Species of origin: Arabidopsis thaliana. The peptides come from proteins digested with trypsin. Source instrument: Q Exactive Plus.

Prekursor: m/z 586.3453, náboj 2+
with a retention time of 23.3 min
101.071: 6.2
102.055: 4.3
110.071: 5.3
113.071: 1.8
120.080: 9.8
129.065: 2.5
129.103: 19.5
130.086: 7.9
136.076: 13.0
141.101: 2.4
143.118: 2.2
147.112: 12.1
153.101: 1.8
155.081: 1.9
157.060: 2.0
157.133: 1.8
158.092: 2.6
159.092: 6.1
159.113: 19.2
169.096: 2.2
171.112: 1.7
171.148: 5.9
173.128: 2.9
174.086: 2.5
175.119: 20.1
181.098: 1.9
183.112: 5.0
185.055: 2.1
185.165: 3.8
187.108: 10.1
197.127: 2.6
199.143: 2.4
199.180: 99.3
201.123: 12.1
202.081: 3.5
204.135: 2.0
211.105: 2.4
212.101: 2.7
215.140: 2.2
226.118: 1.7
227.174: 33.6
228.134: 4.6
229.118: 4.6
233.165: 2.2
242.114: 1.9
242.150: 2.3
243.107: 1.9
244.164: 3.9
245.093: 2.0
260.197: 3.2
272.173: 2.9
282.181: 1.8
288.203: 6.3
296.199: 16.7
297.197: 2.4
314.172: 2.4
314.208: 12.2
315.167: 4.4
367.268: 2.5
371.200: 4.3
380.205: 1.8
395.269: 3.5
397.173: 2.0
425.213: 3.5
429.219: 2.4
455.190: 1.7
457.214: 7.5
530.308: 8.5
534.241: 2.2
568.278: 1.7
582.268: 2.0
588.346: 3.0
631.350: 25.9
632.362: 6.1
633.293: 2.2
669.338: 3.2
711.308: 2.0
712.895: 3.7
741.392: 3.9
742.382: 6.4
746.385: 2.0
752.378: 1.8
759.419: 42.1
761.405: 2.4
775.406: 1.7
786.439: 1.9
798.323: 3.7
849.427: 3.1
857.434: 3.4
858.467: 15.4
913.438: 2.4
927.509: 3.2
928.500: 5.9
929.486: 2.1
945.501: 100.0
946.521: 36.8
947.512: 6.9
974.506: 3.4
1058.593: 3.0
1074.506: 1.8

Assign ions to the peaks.
945.50 y8, 199.18 a2, 759.42 y6, 227.17 b2, 631.35 y5, 175.12 y1, 159.11 int SV-28, 296.20 b3-18, 858.47 y7, 314.21 b3, 201.12 int IS, 187.11 int SV, 530.31 y4, 742.38 y6-17, 288.20 y2, 101.07 imm Q, 928.50 y8-17, 183.11 int IS-18, 228.13 int VQ, 315.17 int SVQ, 371.20 y6-18^2, 741.39 y6-18, 395.27 b4-18, 927.51 y8-18, 1058.59 y9, 173.13 int IS-28, 158.09 y1-17, 242.15 int QI, 169.10 int SV-18, 243.11 int NQ, 380.21 y6^2

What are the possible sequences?
1. LISVQTNQIR (99%)

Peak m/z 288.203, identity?
The ion at m/z 288.203 is y2, corresponding to the last 2 residues (IR), charge 1+.

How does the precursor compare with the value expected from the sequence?
That is an error of +3.4 ppm, since the calculated m/z is 586.3433.